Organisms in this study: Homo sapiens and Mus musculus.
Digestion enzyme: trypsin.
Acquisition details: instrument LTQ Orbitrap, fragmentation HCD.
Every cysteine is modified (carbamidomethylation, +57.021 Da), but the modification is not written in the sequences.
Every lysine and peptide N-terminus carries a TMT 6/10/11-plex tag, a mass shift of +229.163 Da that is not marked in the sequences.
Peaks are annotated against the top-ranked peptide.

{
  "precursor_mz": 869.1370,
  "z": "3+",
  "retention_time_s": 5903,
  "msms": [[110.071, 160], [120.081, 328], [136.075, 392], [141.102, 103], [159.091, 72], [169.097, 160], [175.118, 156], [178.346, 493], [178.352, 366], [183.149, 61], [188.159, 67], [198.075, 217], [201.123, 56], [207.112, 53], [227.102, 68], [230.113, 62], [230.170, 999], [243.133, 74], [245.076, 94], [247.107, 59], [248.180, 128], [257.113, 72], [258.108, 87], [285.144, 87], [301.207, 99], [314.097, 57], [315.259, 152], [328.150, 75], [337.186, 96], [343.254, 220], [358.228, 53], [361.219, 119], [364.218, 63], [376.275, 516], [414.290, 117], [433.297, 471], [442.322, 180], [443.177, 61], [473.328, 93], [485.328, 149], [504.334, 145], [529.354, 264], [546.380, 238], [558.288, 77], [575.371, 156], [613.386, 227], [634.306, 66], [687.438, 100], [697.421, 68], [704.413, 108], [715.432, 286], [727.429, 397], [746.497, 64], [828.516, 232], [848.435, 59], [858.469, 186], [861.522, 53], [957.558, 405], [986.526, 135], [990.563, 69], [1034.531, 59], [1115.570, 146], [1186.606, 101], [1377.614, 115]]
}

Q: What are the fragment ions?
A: 376.275: y1 +K, 433.297: y2 +G, 546.380: y3 +L, 746.497: y5 +SL, 861.522: y6 +D, 990.563: y7 +E, 301.207: b1 +A, 414.290: b2 +L, 485.328: b3 +A, 613.386: b4 +Q, 727.429: b5 +N, 858.469: b6 +M, 986.526: b7 +Q, 1115.570: b8 +E, 1186.606: b9 +A, 529.354: y3-NH3, 230.170: cleaved tag

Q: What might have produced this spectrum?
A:
1. ALAQNMQEASTQLEDSLLGK - secure, 99%

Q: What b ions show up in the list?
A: b1, b2, b3, b4, b5, b6, b7, b8 and b9.

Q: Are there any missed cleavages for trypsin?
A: None present.

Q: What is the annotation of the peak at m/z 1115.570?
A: The ion observed at m/z 1115.570 is b8. It represents the first 8 residues (ALAQNMQE), charge 1+.